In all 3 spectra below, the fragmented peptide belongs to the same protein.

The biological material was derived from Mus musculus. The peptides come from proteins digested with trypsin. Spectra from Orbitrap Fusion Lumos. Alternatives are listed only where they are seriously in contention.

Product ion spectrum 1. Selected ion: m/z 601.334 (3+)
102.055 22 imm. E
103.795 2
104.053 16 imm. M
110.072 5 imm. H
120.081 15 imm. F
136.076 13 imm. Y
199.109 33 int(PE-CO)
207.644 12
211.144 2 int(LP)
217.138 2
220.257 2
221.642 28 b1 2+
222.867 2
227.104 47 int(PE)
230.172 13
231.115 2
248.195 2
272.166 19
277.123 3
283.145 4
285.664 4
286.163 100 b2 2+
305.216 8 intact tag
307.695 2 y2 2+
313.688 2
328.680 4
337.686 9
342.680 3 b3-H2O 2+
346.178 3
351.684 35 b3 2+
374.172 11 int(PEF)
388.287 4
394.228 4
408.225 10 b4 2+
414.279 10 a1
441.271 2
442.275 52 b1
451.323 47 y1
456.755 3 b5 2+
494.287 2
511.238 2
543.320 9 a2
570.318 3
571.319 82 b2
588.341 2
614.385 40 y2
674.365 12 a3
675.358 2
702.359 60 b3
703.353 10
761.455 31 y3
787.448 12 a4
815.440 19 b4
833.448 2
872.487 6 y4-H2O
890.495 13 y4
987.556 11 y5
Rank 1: [+304.2071]-HEMLPEFYK[+304.2071]
Estimated probability: 99%

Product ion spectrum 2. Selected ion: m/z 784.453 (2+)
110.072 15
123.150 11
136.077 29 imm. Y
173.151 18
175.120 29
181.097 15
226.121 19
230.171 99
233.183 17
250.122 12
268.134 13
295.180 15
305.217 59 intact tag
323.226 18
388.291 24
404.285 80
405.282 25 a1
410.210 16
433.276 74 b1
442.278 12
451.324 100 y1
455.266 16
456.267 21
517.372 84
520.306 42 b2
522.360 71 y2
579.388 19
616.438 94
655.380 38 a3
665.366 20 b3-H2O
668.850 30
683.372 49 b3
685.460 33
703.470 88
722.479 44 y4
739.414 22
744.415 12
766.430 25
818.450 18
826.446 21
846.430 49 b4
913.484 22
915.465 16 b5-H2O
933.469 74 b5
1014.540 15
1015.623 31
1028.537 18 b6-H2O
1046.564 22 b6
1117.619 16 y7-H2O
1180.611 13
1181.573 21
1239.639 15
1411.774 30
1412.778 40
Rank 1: [+304.2071]-QSYYSIAK[+304.2071]
Estimated probability: 99%
Looks chimeric with: [+304.2071]-VLVSPTNPPGATSSC[+57.0215]QK[+304.2071]/3 at m/z 784.44, with 517.372 (b2), 616.438 (b3), 703.470 (b4), 739.414 (y3), 826.446 (y4), 913.484 (y5), 1015.623 (b7), 1239.639 (y9)

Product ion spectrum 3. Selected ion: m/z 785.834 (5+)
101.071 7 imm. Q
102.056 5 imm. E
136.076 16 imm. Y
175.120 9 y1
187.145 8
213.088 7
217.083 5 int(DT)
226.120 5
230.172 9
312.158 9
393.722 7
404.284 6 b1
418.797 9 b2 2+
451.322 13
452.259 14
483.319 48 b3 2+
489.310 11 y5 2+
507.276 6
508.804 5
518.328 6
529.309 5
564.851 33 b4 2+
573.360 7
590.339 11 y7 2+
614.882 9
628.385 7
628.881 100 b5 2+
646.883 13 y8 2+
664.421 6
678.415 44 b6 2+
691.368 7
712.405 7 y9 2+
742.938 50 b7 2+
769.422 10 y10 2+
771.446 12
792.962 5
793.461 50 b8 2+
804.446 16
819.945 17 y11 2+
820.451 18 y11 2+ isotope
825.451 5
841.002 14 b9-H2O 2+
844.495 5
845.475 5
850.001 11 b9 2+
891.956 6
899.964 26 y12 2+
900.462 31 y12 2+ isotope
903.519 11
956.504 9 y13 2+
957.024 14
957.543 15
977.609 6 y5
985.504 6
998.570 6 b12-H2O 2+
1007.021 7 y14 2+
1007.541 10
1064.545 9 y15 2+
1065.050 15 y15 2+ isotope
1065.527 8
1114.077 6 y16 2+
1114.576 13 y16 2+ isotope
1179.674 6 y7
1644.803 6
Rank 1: [+304.2071]-VK[+304.2071]EYQVETIVDTLC[+57.0215]TNMLSDK[+304.2071]EQLR
Estimated probability: 99%

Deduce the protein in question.
Cullin-associated NEDD8-dissociated protein 1 (Cand1, Q6ZQ38).

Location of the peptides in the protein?
VKEYQVETIVDTLCTNMLSDKEQLR (79-103), HEMLPEFYK (365-373), QSYYSIAK (794-801).

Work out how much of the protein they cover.
Out of 1230 residues, 42; that is 3%.